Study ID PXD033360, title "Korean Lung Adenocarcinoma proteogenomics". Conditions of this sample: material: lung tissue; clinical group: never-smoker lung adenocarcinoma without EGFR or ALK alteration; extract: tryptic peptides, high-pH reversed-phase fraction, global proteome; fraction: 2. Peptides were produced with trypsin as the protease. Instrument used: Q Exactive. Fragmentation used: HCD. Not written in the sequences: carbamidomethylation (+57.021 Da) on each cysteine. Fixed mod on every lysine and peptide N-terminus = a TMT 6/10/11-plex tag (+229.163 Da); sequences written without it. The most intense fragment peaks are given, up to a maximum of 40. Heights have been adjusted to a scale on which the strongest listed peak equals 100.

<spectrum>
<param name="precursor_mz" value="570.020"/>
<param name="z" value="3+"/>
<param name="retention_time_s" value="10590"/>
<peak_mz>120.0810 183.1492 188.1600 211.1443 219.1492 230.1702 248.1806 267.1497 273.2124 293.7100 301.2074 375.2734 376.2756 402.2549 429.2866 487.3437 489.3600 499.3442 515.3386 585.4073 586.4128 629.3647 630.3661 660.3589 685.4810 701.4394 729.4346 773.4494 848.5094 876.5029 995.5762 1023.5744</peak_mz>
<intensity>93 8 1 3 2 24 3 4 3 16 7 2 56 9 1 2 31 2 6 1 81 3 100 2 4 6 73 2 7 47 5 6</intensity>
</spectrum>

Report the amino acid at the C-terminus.
K, lysine.

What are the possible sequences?
ATLDVFFVPLK
Confidence in the match: 99%

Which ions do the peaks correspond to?
120.0810  imm F
183.1492  internal PL-CO
211.1443  internal PL
230.1702  whole tag
273.2124  a1
293.7100  y3²⁺
301.2074  b1
376.2756  y1
402.2549  b2
487.3437  a3
489.3600  y2
515.3386  b3
586.4128  y3
630.3661  b4
685.4810  y4
701.4394  a5
729.4346  b5
848.5094  a6
876.5029  b6
995.5762  a7
1023.5744  b7